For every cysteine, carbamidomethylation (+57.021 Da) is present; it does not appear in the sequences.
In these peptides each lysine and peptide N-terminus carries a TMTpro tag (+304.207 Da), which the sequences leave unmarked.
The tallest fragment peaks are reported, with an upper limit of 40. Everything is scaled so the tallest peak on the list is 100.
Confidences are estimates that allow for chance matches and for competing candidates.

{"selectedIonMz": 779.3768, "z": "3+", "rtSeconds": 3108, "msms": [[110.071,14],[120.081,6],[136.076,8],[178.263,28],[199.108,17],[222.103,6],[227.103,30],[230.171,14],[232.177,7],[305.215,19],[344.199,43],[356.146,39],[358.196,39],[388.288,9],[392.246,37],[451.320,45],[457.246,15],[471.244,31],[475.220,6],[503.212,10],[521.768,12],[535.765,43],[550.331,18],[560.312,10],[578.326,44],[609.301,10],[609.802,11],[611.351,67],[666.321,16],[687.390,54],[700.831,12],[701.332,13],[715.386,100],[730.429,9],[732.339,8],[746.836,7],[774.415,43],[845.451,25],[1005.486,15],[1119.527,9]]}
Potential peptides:
1. SWHPEEFNCAYCK, probability 0.99
Mods: only the fixed ones | Elemental formula: C92[13C]14H152N22[15N]4O29S2 | Theoretical neutral mass: 2335.1011 Da | Mass error: +3.2 ppm | Intensity explained: 80% | Bonds covered: 11 of 12 | Organism: Mus musculus | Neutral mass: 2335.109 Da | Order taken from the database: P4-E5
Assigned peaks:
y1+ +K: 451.320
y2+ +C: 611.351
y3+ +Y: 774.415
y4+ +A: 845.451
y5+ +C: 1005.486
y6+ +N: 1119.527
b1+ +S: 392.246
b2+ +W: 578.326
b3+ +H: 715.386
b3++: 358.196
b5++ +PE: 471.244
b6++ +E: 535.765
b7++ +F: 609.301
b8++ +N: 666.321
b2-H2O+: 560.312
a2+: 550.331
a3+: 687.390
internal-PE-CO: 199.108
internal-PE: 227.103
internal-PEE: 356.146
internal-PEEF: 503.212
imm. H: 110.071
imm. F: 120.081
imm. Y: 136.076
whole tag: 305.215
b7++ isotope: 609.802

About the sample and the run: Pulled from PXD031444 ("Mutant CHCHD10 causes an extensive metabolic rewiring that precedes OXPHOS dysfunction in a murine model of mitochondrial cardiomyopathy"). Species sampled: Mus musculus. Proteins were cut into peptides with trypsin. Fragment spectra were generated by HCD and measured on Orbitrap Fusion Lumos.